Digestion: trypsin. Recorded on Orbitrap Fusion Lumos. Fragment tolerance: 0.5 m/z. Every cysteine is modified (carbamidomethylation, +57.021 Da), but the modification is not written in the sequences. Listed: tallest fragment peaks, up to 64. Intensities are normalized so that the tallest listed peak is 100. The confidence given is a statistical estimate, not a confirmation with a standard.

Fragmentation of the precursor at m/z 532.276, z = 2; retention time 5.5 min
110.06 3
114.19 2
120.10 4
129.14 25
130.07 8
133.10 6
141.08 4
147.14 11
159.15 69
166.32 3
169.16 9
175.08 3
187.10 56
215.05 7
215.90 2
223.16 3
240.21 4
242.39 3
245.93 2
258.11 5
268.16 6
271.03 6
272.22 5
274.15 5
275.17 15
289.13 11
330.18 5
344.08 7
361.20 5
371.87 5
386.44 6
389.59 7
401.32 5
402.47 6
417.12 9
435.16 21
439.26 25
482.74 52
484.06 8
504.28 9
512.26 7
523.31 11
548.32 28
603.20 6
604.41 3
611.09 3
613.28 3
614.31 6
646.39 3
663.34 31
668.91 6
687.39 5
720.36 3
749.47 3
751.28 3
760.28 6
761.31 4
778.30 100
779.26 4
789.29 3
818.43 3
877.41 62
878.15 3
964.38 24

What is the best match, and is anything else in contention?
1. VSVDDLCKK	secure, 99%

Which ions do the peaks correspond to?
778.30 = y6, 159.15 = a2, 877.41 = y7, 187.10 = b2, 482.74 = y8²⁺, 663.34 = y5, 548.32 = y4, 129.14 = y1-H2O, 439.26 = y7²⁺, 964.38 = y8, 435.16 = y3, 275.17 = y2, 523.31 = p-H2O²⁺, 147.14 = y1, 417.12 = y3-H2O, 169.16 = b2-H2O, 268.16 = b3-H2O, 760.28 = y6-H2O, 401.32 = b4, 779.26 = y6+i, 789.29 = b7, 646.39 = y5-NH3

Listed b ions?
b2, b4 and b7.

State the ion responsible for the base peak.
The ion observed at m/z 778.30 is y6. It represents the last 6 residues (DDLCKK), charge 1+.

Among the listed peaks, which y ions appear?
y1, y2, y3, y4, y5, y6, y7 and y8.